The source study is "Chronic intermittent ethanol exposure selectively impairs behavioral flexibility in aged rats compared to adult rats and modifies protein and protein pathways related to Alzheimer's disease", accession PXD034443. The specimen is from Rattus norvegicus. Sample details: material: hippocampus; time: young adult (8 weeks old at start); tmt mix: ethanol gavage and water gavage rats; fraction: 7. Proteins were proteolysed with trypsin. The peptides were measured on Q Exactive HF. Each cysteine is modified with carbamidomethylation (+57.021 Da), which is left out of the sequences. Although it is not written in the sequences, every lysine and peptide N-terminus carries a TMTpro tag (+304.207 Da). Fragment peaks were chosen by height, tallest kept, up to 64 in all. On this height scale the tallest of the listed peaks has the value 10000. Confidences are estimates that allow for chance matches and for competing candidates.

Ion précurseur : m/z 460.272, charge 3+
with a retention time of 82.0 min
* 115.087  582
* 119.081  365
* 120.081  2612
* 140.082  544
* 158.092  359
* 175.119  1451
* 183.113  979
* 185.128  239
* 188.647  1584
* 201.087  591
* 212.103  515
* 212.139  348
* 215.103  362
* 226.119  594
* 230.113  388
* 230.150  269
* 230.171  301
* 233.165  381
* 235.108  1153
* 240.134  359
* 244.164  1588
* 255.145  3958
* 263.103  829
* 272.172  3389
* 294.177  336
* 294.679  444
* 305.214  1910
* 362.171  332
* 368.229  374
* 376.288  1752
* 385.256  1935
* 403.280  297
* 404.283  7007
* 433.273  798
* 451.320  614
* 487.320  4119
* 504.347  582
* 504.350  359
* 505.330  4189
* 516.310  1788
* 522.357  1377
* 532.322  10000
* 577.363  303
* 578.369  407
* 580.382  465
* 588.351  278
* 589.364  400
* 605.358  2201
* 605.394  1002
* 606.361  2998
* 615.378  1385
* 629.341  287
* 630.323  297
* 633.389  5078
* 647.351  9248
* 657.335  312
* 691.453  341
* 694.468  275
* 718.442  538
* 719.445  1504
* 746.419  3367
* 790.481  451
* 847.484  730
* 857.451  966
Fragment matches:
ion	m/z
y1	175.12
y2	272.17
y3	385.26
y4	532.32
y5	647.35
y6	746.42
b1	404.28
b2	505.33
b3	633.39
b5	847.48
y1-NH3	158.09
y2-NH3	255.15
y3-NH3	368.23
y5-H2O	629.34
y5-NH3	630.32
y7-NH3	857.45
b2-H2O	487.32
b3-H2O	615.38
a1	376.29
a3	605.39
internal TQ-H2O	212.10
internal VD	215.10
internal TQ	230.11
internal DF-CO	235.11
internal DF	263.10
internal VDF	362.17
imm(F)	120.08
whole tag	305.21
ID: VTQVDFLPR (99%)
PTMs: only the fixed ones
Chemical formula: C57[13C]7H104N14[15N]2O17
Monoisotopic mass: 1377.7941 Da
Share of listed intensity explained: 73%
Bond coverage: 8 of 8
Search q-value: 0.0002
Precursor neutral mass: 1377.794 Da